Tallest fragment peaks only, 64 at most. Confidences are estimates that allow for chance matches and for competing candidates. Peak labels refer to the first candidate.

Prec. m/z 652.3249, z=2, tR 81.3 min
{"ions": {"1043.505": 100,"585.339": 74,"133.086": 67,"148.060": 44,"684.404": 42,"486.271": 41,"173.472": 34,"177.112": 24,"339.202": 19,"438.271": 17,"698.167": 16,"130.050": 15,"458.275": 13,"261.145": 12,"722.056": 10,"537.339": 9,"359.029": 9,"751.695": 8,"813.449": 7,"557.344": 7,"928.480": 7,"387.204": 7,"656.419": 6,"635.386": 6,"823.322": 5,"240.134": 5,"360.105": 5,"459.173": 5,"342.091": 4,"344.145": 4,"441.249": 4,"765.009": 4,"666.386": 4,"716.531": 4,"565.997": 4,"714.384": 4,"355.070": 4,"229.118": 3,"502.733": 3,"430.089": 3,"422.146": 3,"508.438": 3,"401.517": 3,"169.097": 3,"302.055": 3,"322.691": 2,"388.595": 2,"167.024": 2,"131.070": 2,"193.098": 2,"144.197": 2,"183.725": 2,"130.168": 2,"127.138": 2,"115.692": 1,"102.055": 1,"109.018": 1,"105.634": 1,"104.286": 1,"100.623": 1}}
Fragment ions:
immonium E: 102.06
y1-18: 130.05
y1: 148.06
internal PA: 169.10
internal VE: 229.12
internal PAA: 240.13
y2: 261.15
internal PAAV: 339.20
internal EDD-18: 342.09
internal VED: 344.15
internal EDD: 360.11
b4: 387.20
internal PAAVV: 438.27
a5: 458.28
internal VEDD: 459.17
b5: 486.27
internal PAAVVV: 537.34
a6: 557.34
b6: 585.34
b7: 684.40
b8: 813.45
b9: 928.48
b10: 1043.51
Best hit: FPAAVVVEDDLE (very high, 99%)
Explained intensity: 64%; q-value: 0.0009; From protein: Alpha-1,3-mannosyl-glycoprotein 2-beta-N-acetylglucosaminyltransferase (MGAT1, P26572); Protein's organism: Homo sapiens; Observed mass: 1302.635 Da; Stretches of unproven order: F1-A4

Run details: This sample is of Homo sapiens origin. Cells lysed, HLA-DQ purified with anti-DQ antibody (SPV-L3), peptides eluted with acetic acid, RP-HPLC fractionated, concatenated fractions analysed by nanoLC on Orbitrap Fusion, data-dependent acquisition. Experimental condition: material: B lymphoblastoid cells (EBV-transformed), HLA-DQ8 immunopurified peptides; extract: anti-HLA-DQ immunoaffinity, acid elution. The peptides were analyzed without enzymatic digestion. Instrument for these spectra: Orbitrap Fusion.